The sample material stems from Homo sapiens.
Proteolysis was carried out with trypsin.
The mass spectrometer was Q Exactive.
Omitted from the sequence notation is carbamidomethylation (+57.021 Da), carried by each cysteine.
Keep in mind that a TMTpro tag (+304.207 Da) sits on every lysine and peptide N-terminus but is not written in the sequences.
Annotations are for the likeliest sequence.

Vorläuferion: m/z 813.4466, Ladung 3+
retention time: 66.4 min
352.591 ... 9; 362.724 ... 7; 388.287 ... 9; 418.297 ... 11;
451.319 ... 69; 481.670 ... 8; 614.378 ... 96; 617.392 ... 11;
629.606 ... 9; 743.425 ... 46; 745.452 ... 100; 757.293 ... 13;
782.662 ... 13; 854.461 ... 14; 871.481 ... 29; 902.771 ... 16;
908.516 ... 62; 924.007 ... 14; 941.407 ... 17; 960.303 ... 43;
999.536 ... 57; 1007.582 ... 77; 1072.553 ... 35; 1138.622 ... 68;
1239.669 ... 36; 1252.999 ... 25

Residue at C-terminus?
That is lysine (K).

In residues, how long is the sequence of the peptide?
Residue count: 15.

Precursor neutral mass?
Evaluating 3 × (m/z − 1.00728) gives 2437.318 Da.

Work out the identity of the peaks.
451.32 [y1 +K]; 614.38 [y2 +Y]; 743.43 [y3 +E]; 871.48 [y4 +Q]; 999.54 [y5 +Q]; 418.30 [b1 +L]; 617.39 [b3 +AQ]; 745.45 [b4 +Q]; 908.52 [b5 +Y]; 1007.58 [b6 +V]; 1138.62 [b7 +M]; 1239.67 [b8 +T]; 854.46 [y4-NH3]

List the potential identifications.
LAQQYVMTSLQQEYK
ID confidence: 99%

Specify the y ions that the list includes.
y1, y2, y3, y4 and y5.

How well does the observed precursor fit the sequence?
Theoretical m/z 813.4464; mass error +0.3 ppm.